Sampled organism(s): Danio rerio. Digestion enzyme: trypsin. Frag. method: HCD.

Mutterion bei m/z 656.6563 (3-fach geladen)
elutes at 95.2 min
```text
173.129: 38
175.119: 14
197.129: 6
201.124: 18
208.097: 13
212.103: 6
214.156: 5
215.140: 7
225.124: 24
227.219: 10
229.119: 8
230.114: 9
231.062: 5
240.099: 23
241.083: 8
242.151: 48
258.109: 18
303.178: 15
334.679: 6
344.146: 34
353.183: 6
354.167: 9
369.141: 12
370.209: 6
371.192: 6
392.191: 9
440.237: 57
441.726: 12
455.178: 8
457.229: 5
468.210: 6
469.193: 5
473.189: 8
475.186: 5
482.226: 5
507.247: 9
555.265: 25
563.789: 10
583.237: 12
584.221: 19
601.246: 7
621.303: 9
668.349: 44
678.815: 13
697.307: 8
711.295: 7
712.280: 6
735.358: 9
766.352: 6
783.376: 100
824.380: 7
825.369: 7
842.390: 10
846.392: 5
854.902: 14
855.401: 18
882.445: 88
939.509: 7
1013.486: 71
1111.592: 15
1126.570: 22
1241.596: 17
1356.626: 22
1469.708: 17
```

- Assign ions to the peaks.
  y1 175.119; internal LD-CO 201.124; a2 214.156; b2-NH3 225.124; internal LD 229.119; internal QE-CO 230.114; internal DD 231.062; internal QE-H2O 240.099; b2 242.151; internal QE 258.109; y2 303.178; y5++ 334.679; internal LDD 344.146; b3-NH3 353.183; b3 370.209; internal QEL 371.192; y6++ 392.191; y3 440.237; y7++ 441.726; internal LDDL 457.229; internal ELDD 473.189; internal DDLM 475.186; b4-NH3 482.226; y8++ 507.247; y4 555.265; y9++ 563.789; y10++ 621.303; y5 668.349; y11++ 678.815; y12++ 735.358; y6-NH3 766.352; y6 783.376; b7-H2O 824.380; b7-NH3 825.369; b7 842.390; y14-H2O++ 854.902; y14-NH3++ 855.401; y7 882.445; y8 1013.486; y9 1126.570; y10 1241.596; y11 1356.626; y12 1469.708

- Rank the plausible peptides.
  LQQELDDLMVDLDHQR
Confidence in the match: firm, 99%

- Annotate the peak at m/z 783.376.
  m/z 783.376 is due to y6, that is, the last 6 residues (DLDHQR), charge 1+.

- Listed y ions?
  y1, y2, y3, y4, y5, y6, y7, y8, y9, y10, y11 and y12.

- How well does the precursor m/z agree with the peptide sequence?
  theoretical_mz=656.6546; error=+2.7 ppm.

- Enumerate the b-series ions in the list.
  b2, b3 and b7.